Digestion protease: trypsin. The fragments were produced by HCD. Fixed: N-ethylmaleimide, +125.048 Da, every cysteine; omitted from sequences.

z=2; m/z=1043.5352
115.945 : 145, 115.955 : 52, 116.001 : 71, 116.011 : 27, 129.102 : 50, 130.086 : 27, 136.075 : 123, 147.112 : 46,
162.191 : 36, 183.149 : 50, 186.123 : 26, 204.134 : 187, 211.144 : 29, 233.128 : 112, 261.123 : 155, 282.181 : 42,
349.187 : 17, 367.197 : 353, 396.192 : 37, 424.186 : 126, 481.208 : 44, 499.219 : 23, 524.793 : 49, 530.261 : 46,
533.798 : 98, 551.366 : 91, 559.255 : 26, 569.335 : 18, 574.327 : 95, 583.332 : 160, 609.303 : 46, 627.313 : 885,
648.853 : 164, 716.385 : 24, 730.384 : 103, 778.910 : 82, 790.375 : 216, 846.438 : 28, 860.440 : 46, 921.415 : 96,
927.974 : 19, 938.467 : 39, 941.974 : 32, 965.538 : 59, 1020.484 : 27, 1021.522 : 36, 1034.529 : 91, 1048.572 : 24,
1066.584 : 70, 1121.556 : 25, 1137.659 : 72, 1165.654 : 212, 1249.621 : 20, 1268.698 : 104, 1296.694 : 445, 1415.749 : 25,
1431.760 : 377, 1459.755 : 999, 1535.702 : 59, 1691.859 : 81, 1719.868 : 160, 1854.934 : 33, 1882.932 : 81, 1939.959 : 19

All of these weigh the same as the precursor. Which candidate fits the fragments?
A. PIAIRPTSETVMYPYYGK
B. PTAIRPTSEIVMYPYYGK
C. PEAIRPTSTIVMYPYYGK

A
Counting the matched b and y ions gives 28 for A, 22 for B and 22 for C.

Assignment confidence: very high
Marked peaks: 1459.755 -> b13, 627.313 -> y5, 1296.694 -> b12, 1431.760 -> a13, 367.197 -> y3, 790.375 -> y6, 1165.654 -> b11, 204.134 -> y2, 648.853 -> b12²⁺, 583.332 -> b11²⁺, 1719.868 -> b15, 261.123 -> internal-YP, 424.186 -> internal-YPY, 136.075 -> imm(Y), 233.128 -> internal-YP-CO, 1268.698 -> a12, 730.384 -> b13²⁺, 533.798 -> b10²⁺, 921.415 -> y7, 574.327 -> b11-H2O²⁺, 551.366 -> b5, 1034.529 -> prec-H2O²⁺, 778.910 -> b14²⁺, 1882.932 -> b16, 1137.659 -> a11, 1066.584 -> b10, 1535.702 -> y13, 965.538 -> b9, 183.149 -> a2, 129.102 -> y1-H2O, 524.793 -> b10-H2O²⁺, 147.112 -> y1, 860.440 -> b15²⁺, 530.261 -> y4, 481.208 -> internal-PYYG, 282.181 -> b3, 938.467 -> y16²⁺, 1854.934 -> a16, 941.974 -> b16²⁺, 211.144 -> b2, 130.086 -> y1-NH3, 1020.484 -> y8, 186.123 -> y2-H2O, 1048.572 -> b10-H2O, 1939.959 -> b17, 349.187 -> y3-H2O